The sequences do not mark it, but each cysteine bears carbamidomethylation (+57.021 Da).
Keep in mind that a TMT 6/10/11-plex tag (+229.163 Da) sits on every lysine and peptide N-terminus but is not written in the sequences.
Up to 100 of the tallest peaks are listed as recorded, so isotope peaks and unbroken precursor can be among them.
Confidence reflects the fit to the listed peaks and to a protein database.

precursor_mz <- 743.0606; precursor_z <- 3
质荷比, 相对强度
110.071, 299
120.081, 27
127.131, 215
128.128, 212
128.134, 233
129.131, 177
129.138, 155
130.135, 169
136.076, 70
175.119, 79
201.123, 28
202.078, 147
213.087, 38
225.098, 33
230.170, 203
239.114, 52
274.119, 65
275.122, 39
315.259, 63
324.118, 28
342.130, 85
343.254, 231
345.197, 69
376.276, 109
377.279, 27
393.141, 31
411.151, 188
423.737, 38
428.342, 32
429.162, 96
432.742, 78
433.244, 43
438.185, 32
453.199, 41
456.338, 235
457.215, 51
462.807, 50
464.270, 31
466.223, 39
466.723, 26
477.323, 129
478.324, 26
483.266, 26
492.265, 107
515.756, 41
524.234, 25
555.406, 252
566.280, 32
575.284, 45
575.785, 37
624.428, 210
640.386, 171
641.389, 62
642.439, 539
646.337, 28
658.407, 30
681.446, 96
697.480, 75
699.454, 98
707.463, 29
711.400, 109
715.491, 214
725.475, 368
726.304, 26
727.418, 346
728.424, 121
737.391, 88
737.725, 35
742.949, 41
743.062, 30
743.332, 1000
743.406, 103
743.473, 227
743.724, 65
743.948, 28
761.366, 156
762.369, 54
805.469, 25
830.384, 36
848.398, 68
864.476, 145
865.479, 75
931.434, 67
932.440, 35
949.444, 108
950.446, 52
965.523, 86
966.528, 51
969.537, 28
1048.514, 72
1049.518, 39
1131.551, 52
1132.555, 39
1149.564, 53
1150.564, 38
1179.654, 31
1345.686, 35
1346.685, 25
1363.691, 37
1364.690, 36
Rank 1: DFPGN[+0.9840]STVTLTHSYTK
Reliability: 99%
Runners-up: -
PTMs: deamidation on N5
Theoretical neutral mass: 2226.1574 Da
Precursor mass error: +1.1 ppm
Explained intensity: 45%
Cleavages seen: 14 of 15
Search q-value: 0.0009
Measured neutral mass: 2226.160 Da
Residues whose order the peaks leave open: P3-G4
Labelled peaks:
| m/z | ion |
|---|---|
| 110.071 | imm. H |
| 120.081 | imm. F |
| 127.131 | tag reporter |
| 128.128 | tag reporter |
| 128.134 | tag reporter |
| 129.131 | tag reporter |
| 129.138 | tag reporter |
| 130.135 | tag reporter |
| 136.076 | imm. Y |
| 230.170 | intact tag |
| 345.197 | b1 |
| 376.276 | y1 |
| 377.279 | y1 M+1 |
| 423.737 | y5-H2O++ |
| 432.742 | y5++ |
| 433.244 | y5++ M+1 |
| 464.270 | a2 |
| 477.323 | y2 |
| 478.324 | y2 M+1 |
| 483.266 | y6++ |
| 492.265 | b2 |
| 640.386 | y3 |
| 641.389 | y3 M+1 |
| 646.337 | b4 |
| 727.418 | y4 |
| 728.424 | y4 M+1 |
| 743.062 | precursor+++ |
| 761.366 | b5 |
| 762.369 | b5 M+1 |
| 830.384 | b6-H2O |
| 848.398 | b6 |
| 864.476 | y5 |
| 865.479 | y5 M+1 |
| 931.434 | b7-H2O |
| 932.440 | b7-H2O M+1 |
| 949.444 | b7 |
| 950.446 | b7 M+1 |
| 965.523 | y6 |
| 966.528 | y6 M+1 |
| 1048.514 | b8 |
| 1049.518 | b8 M+1 |
| 1131.551 | b9-H2O |
| 1132.555 | b9-H2O M+1 |
| 1149.564 | b9 |
| 1150.564 | b9 M+1 |
| 1179.654 | y8 |
| 1345.686 | b11-H2O |
| 1346.685 | b11-H2O M+1 |
| 1363.691 | b11 |
| 1364.690 | b11 M+1 |

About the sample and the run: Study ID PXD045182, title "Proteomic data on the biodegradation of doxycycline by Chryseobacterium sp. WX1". This sample is of Chryseobacterium sp. P567 origin. Experimental condition: strain: WX1; material: cells; time: 24 h; medium: doxycycline degradation medium. Proteolytic enzyme: trypsin. Fragmentation was carried out by HCD, with Orbitrap Exploris 480 as the instrument.